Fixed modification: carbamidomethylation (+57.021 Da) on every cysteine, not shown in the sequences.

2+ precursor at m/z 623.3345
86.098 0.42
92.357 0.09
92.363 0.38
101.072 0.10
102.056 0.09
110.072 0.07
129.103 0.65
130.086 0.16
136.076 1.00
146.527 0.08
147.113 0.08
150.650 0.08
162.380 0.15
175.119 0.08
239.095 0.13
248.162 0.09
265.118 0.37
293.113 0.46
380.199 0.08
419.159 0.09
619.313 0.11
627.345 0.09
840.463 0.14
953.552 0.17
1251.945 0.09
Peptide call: YELGRPPANTK
Estimated confidence: 99%
PTMs: none
Chemical formula: C55H88N16O17
Monoisotopic mass: 1244.6513 Da
Mass error: +2.5 ppm
Matched intensity: 73%
Bond coverage: 5 of 10
Stretches of unproven order: Y1-E2, G4-R5, P6-N9
Peak assignments: 136.076 imm Y, 129.103 y1-H2O, 293.113 b2, 86.098 imm L/I, 265.118 a2, 953.552 y9, 130.086 y1-NH3, 840.463 y8, 619.313 b5, 248.162 y2, 627.345 y6, 102.056 imm E, 147.113 y1

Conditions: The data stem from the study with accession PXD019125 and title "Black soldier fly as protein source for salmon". Sample source (organism): Salmo salar. Conditions of this sample: material: skin mucus; time: 7 weeks of feeding. Digestion protease: trypsin. Acquisition details: instrument Q Exactive, fragmentation HCD.